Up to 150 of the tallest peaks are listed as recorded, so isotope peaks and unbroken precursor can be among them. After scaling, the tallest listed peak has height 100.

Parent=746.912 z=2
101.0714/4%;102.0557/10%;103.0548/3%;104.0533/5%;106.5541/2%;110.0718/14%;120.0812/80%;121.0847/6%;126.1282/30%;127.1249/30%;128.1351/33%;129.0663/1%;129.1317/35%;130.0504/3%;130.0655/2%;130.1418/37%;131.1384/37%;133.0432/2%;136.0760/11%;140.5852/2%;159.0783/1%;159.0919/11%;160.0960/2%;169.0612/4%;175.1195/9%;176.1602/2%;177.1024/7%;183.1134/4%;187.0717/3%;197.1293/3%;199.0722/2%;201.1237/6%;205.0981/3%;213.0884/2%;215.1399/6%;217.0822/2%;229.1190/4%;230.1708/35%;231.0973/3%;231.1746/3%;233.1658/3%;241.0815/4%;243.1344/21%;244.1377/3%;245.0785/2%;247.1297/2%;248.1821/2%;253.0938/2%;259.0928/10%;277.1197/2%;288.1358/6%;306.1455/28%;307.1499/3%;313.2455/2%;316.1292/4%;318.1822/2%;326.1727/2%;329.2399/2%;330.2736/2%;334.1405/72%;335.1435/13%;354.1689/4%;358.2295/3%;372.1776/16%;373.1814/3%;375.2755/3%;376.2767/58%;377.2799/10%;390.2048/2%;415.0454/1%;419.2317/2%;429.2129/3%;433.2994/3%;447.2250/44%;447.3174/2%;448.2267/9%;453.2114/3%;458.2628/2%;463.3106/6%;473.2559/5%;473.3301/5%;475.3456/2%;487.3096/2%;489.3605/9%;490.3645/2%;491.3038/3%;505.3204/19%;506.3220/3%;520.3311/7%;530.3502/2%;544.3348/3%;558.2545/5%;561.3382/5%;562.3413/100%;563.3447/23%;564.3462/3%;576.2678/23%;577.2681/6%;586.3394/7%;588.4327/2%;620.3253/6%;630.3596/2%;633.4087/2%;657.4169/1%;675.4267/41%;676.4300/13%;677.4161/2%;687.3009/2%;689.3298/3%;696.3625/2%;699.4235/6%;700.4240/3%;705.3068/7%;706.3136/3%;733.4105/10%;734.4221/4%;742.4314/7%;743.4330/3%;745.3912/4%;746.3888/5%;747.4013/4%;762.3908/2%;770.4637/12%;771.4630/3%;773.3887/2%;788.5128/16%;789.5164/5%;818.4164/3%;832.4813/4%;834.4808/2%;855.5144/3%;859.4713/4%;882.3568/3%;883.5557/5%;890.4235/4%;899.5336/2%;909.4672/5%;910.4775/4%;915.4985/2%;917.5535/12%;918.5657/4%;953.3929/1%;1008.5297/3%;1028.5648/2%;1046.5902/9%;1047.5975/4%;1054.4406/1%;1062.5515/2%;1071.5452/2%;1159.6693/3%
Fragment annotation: y1 (376.2767); y2 (505.3204); y3 (562.3413); y4 (675.4267); y5 (788.5128); y6 (917.5535); y7 (1046.5902); y8 (1159.6693); b2 (187.0717); b3 (334.1405); b4 (447.2250); b5 (576.2678); b6 (705.3068); y2-18 (487.3096); y3-18 (544.3348); y4-18 (657.4169); y6-18 (899.5336); b2-18 (169.0612); b3-18 (316.1292); b4-18 (429.2129); b5-18 (558.2545); b6-18 (687.3009); a1 (102.0557); a2 (159.0783); a3 (306.1455); a4 (419.2317); internal GF-28 (177.1024); internal GF (205.0981); internal LE-28 (215.1399); internal EE-28 (231.0973); internal EE-18 (241.0815); internal LE (243.1344); internal EE (259.0928); internal GFL (318.1822); internal LEE-18 (354.1689); internal LEE (372.1776); internal FLE (390.2048); imm(F) (120.0812); cleaved tag (230.1708); reporter (126.1282); reporter (127.1249); reporter (128.1351); reporter (129.1317); reporter (130.1418); reporter (131.1384); imm(F) M+1 (121.0847); cleaved tag M+1 (231.1746); internal LE M+1 (244.1377); a3 M+1 (307.1499); b3 M+1 (335.1435); internal LEE M+1 (373.1814); y1 M+1 (377.2799); b4 M+1 (448.2267); y2 M+1 (506.3220); y3 M+1 (563.3447); y3 M+2 (564.3462); b5 M+1 (577.2681); y4 M+1 (676.4300); b6 M+1 (706.3136); y5 M+1 (789.5164); y7 M+1 (1047.5975)
ID: [Acetyl]-SGFLEELLGEK[TMT6plex] (prob. 99%)
Calculated monoisotopic mass: 1491.8024 Da | Explained intensity: 75% | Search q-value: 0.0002 | Precursor neutral mass: 1491.809 Da

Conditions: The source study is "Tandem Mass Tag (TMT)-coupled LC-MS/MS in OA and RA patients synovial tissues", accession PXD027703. The sample is from Homo sapiens. The sample: run type: fraction series; material: synovial tissue; mixed groups: rheumatoid arthritis pools and osteoarthritis pools; extract: high pH reversed-phase peptide fraction. The proteins had been digested by trypsin. Mass spectrometer: Q Exactive. Fragmentation method: HCD.